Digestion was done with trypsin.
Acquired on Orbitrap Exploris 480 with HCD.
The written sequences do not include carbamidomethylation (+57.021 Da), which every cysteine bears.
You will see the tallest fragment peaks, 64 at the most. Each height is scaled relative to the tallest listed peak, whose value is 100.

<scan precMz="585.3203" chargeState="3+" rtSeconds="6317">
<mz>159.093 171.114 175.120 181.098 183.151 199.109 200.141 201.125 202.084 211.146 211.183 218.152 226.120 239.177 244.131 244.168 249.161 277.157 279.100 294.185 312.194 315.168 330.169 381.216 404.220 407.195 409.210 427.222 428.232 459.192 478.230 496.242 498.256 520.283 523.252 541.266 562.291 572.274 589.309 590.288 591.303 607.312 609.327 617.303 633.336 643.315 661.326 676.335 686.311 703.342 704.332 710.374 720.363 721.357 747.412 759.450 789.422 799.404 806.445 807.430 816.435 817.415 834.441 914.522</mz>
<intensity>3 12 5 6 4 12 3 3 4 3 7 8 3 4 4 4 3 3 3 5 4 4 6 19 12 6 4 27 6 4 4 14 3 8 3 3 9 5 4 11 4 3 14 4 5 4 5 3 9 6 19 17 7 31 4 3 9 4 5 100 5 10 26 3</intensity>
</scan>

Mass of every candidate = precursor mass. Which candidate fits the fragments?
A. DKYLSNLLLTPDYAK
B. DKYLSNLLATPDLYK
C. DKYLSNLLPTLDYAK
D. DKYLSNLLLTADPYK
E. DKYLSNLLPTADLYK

It is C, DKYLSNLLPTLDYAK. b and y ions matched to peaks: 11 for A, 8 for B, 13 for C, 8 for D and 10 for E.

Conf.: 99%
Ion assignments: PT-28 internal = 171.114; PT-18 internal = 181.098; LP-28 internal = 183.151; PT internal = 199.109; y(2)-18 = 200.141; y(2)-17 = 201.125; SN internal = 202.084; LP internal = 211.146; y(2) = 218.152; b(2)-18 = 226.120; b(2) = 244.131; YL-28 internal = 249.161; YL internal = 277.157; DY internal = 279.100; LPT-18 internal = 294.185; LPT internal = 312.194; LSN internal = 315.168; TLD internal = 330.169; y(3) = 381.216; y(7)(2+) = 404.220; b(3) = 407.195; b(7)-17(2+) = 409.210; PTLD internal = 427.222; y(4)-18 = 478.230; y(4) = 496.242; b(4) = 520.283; b(5)-18 = 589.309; b(5)-17 = 590.288; b(5) = 607.312; y(5) = 609.327; PTLDYA internal = 661.326; b(6)-18 = 703.342; b(6)-17 = 704.332; y(6) = 710.374; b(6) = 721.357; y(7)-18 = 789.422; a(7) = 806.445; y(7) = 807.430; b(7)-18 = 816.435; b(7)-17 = 817.415; b(7) = 834.441